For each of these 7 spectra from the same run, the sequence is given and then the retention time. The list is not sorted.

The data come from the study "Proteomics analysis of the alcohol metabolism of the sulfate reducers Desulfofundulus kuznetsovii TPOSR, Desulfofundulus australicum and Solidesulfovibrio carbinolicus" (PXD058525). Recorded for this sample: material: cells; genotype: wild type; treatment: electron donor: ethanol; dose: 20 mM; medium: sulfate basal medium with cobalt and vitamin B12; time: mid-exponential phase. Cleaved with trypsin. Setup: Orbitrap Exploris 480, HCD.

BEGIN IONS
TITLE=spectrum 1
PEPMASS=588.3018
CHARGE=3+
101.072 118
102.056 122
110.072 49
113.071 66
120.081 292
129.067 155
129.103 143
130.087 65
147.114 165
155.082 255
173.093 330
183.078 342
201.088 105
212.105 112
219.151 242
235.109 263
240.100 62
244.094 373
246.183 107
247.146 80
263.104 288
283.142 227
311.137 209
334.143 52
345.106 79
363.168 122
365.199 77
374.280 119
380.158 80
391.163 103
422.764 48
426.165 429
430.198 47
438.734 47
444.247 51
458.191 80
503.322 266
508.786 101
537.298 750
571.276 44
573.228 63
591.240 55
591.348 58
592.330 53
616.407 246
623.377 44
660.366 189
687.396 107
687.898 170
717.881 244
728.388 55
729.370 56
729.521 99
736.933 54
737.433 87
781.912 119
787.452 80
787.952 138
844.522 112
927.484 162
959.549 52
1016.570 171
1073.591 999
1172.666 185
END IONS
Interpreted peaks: y(1) at 147.11, y(2) at 246.18, y(3) at 374.28, y(4) at 503.32, y(5) at 616.41, y(7) at 844.52, y(7)^2 at 422.76, y(8) at 959.55, y(9) at 1016.57, y(9)^2 at 508.79, y(10) at 1073.59, y(10)^2 at 537.30, y(11) at 1172.67, y(12)^2 at 660.37, y(13)^2 at 717.88, y(15)^2 at 781.91, b(2) at 201.09, b(6) at 591.24, y(1)-H2O at 129.10, y(1)-NH3 at 130.09, b(2)-H2O at 183.08, b(3)-H2O at 240.10, b(4)-H2O at 311.14, b(5)-H2O at 426.17, a(1) at 102.06, a(2) at 173.09, int(AG-CO) at 101.07, int(AG) at 129.07, int(FV-CO) at 219.15, int(DF-CO) at 235.11, int(GAD) at 244.09, int(FV) at 247.15, int(DF) at 263.10, int(ADF) at 334.14, int(GGDD) at 345.11, int(GADF) at 391.16, imm. F at 120.08
Peptide call: EAGADFVGGDDLIEKVK
ID confidence: 0.99
Recorded at 27.0 min

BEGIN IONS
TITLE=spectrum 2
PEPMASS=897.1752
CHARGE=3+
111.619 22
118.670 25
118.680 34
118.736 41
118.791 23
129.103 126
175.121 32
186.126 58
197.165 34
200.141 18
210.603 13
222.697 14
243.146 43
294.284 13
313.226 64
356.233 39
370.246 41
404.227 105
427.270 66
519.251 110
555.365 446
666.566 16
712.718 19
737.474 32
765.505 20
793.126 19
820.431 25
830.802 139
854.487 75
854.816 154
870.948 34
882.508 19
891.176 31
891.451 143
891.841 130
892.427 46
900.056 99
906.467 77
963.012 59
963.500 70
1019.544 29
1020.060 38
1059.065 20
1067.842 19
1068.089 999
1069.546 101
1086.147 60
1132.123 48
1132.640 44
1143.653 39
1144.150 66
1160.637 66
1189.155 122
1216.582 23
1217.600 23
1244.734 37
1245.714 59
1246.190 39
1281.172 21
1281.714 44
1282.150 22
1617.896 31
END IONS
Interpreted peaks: y(1) at 175.12, y(3) at 404.23, y(4) at 519.25, y(11) at 1216.58, y(15)^2 at 820.43, y(16)^2 at 870.95, y(17)^2 at 906.47, y(18)^2 at 963.01, y(19)^2 at 1019.54, y(20)^2 at 1068.09, y(21)^2 at 1132.12, y(22)^2 at 1160.64, y(23)^2 at 1189.16, y(24)^2 at 1245.71, y(24)^3 at 830.80, b(2) at 200.14, b(3) at 313.23, b(4) at 370.25, b(5) at 427.27, b(6) at 555.37, b(8) at 765.51, b(15)^2 at 737.47, b(18)^2 at 900.06, b(22)^2 at 1086.15, b(23)^2 at 1143.65, y(20)-H2O^2 at 1059.07, p-H2O^3 at 891.18, int(GK) at 186.13, int(GGK) at 243.15, int(LGGK) at 356.23, b(23)^2 iso1 at 1144.15
Peptide call: KALGGKPIIATPGIRPLDSVADDQTR
ID confidence: 0.99
Recorded at 22.4 min

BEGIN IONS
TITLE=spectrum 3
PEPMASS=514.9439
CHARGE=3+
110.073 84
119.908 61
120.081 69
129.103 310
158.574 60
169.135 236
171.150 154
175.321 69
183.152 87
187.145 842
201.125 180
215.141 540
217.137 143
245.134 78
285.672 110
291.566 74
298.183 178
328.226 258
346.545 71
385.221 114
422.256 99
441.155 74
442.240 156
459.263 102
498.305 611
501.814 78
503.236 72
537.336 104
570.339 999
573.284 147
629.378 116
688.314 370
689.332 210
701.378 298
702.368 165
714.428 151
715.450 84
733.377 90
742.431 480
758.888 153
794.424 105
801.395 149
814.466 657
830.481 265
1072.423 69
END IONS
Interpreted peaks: y(4) at 442.24, y(5) at 573.28, y(6) at 688.31, y(7) at 801.40, b(3) at 385.22, b(4) at 498.31, b(5)^2 at 298.18, b(6) at 742.43, y(1)-H2O at 129.10, int(DMGH) at 441.16, imm. H at 110.07, imm. F at 120.08
Peptide call: LRDLPFLDMGHTK
ID confidence: 0.99
Recorded at 27.6 min

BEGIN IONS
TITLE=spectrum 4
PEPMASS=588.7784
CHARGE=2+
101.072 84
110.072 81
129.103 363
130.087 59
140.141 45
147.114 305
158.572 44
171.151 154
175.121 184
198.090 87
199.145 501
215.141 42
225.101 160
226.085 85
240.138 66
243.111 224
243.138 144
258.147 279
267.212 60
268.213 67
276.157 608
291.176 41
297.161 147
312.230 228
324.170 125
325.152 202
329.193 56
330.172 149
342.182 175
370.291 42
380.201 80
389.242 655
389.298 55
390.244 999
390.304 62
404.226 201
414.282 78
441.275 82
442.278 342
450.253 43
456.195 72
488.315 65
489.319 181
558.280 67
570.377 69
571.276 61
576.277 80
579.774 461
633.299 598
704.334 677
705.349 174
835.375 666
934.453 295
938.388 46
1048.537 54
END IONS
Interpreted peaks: y(1) at 175.12, y(4) at 404.23, y(6) at 576.28, y(7) at 633.30, y(8) at 704.33, y(9) at 835.38, y(10) at 934.45, b(2) at 243.11, b(3) at 342.18, b(2)-H2O at 225.10, b(2)-NH3 at 226.09, b(3)-H2O at 324.17, b(3)-NH3 at 325.15, b(4)-NH3 at 456.20, a(1) at 101.07, p-H2O^2 at 579.77
Peptide call: QNVMAGGDSAAR
ID confidence: 0.99
Recorded at 8.8 min

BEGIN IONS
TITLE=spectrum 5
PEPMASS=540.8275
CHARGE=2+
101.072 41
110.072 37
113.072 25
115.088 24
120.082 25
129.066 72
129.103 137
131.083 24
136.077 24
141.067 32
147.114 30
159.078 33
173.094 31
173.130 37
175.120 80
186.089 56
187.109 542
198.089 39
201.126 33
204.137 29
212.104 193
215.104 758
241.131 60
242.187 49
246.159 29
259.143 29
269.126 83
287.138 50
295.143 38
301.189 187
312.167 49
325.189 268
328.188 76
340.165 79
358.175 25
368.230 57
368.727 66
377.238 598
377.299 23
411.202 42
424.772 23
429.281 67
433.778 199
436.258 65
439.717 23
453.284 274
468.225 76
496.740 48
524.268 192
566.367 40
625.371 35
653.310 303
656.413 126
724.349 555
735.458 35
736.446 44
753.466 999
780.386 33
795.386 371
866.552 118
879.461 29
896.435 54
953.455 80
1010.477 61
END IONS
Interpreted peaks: y(1) at 147.11, y(2) at 204.14, y(3) at 301.19, y(4) at 429.28, y(6) at 656.41, y(7) at 753.47, y(7)^2 at 377.24, y(8) at 866.55, y(8)^2 at 433.78, b(2) at 215.10, b(3) at 328.19, y(1)-H2O at 129.10, y(7)-NH3 at 736.45, y(7)-NH3^2 at 368.73, a(2) at 187.11, int(PN) at 212.10, int(LK) at 242.19, int(LPN) at 325.19, int(PNLK) at 453.28
Peptide call: DVLPNLKPGK
ID confidence: 0.99
Another precursor seems to contribute: AGGTAAEFMAR [z=2] - b(2) at 129.07, y(1) at 175.12, b(3) at 186.09, y(2) at 246.16, b(4) at 287.14, b(5) at 358.18, y(4) at 524.27, y(5) at 653.31, y(6) at 724.35, y(7) at 795.39, y(8) at 896.44, y(9) at 953.46, y(10) at 1010.48
Recorded at 18.3 min

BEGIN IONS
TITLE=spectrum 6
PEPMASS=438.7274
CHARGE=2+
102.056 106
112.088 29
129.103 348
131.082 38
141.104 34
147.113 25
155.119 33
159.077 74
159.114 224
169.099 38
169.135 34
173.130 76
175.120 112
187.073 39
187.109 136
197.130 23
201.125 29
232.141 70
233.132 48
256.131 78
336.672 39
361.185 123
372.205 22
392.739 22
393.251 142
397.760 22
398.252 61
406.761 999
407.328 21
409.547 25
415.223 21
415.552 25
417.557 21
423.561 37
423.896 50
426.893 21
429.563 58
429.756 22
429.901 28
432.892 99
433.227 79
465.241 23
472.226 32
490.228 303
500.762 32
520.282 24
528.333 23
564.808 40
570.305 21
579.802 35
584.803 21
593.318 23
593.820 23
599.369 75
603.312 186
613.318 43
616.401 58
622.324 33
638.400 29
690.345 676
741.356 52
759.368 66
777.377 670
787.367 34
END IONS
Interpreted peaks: y(1) at 175.12, y(2) at 232.14, y(3) at 361.19, y(4) at 490.23, y(5) at 603.31, y(6) at 690.35, y(7) at 777.38, b(2) at 187.11, y(6)-H2O^2 at 336.67, y(7)-H2O at 759.37, b(2)-H2O at 169.10, b(3)-H2O at 256.13, a(2) at 159.11, int(EG-CO) at 159.08, int(SL-CO) at 173.13, int(EG) at 187.07, int(SL) at 201.13, imm. E at 102.06, imm. R-NH3 at 112.09
Peptide call: VSSLEEGR
ID confidence: 0.99
Recorded at 8.2 min

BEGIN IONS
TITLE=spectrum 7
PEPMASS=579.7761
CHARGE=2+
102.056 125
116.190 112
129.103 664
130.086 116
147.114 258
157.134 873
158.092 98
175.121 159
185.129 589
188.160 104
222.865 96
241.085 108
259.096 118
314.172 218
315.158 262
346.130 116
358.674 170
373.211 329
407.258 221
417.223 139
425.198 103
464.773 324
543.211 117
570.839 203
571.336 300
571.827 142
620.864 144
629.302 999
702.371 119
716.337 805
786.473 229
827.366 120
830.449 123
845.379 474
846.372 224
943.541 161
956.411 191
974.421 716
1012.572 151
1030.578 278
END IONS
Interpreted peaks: y(1) at 175.12, y(3) at 417.22, y(5) at 629.30, y(5)^2 at 315.16, y(6) at 716.34, y(6)^2 at 358.67, y(7) at 845.38, y(8) at 974.42, b(2) at 185.13, b(3) at 314.17, y(1)-NH3 at 158.09, y(7)-H2O at 827.37, y(8)-H2O at 956.41, a(2) at 157.13, int(EE-H2O) at 241.09, int(EE) at 259.10, imm. E at 102.06
Peptide call: ALEESPDNQR
ID confidence: 0.99
Another precursor seems to contribute: KSLKESLPEK [z=2] - y(1) at 147.11, y(3) at 373.21, y(6) at 702.37, b(7) at 786.47, b(9) at 1012.57, y(9) at 1030.58
Recorded at 7.8 min